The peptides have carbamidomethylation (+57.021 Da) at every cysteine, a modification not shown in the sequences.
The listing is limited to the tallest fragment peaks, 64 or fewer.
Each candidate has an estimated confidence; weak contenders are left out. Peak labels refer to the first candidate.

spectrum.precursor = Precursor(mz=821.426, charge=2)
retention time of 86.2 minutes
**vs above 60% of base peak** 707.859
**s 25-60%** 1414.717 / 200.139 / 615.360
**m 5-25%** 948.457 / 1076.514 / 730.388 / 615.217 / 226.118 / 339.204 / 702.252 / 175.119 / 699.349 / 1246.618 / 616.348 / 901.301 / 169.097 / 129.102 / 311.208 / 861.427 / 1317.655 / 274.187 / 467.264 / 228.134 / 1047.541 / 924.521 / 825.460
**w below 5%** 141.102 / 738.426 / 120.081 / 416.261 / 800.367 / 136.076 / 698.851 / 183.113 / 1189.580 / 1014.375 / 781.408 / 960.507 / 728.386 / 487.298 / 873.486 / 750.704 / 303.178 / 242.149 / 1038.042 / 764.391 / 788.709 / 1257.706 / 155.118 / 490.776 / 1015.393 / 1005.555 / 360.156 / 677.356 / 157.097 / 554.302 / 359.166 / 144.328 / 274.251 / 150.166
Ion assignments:
ion	m/z
internal-PA-28	141.102
internal-PA	169.097
y1	175.119
a2	200.139
internal-PAG	226.118
b2	228.134
internal-LQ	242.149
y2	303.178
internal-IPAG	339.204
y3	416.261
internal-PAGLQ	467.264
y4	487.298
y5	615.360
b7-17	677.356
y13-18^2	698.851
y13-17^2	699.349
y13^2	707.859
y6	730.388
y14^2	764.391
b8	781.408
y7	861.427
y8	948.457
y9	1076.514
y11	1246.618
y12	1317.655
y13	1414.717
What it could be: {"NIPAGLQSMN(deam)QALQR": "85%", "NIPAGLQSMNQ(deam)ALQR": "10%"}
The doubt is over which residue is modified.
Mods: deamidation on N10 | Molecular formula: C68H116N22O23S | Source protein: Rab-like protein 6 (RABL6, Q3YEC7) | Residues: 20-34 | Protein's organism: Homo sapiens | Measured neutral mass: 1640.837 Da | Order not shown by the fragments: G5-L6

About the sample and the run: Organism of origin: Homo sapiens. Sample conditions: strain: HEK293T; material: cells. Enzymatic digestion was performed using trypsin. Precursor fragmentation: HCD.